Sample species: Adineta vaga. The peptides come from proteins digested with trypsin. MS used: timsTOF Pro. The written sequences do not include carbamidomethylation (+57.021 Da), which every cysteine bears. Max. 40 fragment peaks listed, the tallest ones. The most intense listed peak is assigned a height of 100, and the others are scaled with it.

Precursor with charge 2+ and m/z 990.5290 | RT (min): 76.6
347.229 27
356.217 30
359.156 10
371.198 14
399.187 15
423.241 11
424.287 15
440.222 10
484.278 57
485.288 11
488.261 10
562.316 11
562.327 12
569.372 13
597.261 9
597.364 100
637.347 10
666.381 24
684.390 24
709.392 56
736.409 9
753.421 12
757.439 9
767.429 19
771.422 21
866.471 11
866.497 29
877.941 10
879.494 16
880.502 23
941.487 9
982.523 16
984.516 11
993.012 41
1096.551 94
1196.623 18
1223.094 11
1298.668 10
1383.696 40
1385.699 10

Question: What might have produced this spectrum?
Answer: ILEQISTVGCGIFSQSLK
Certainty: 99%

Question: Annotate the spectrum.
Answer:
mz,ion
347.229,y3+
356.217,b3+
484.278,b4+
562.316,y5+
597.364,b5+
666.381,b6-H2O+
684.390,b6+
709.392,y6+
767.429,b7-H2O+
866.497,b8-H2O+
879.494,y8+
1096.551,y10+
1383.696,y13+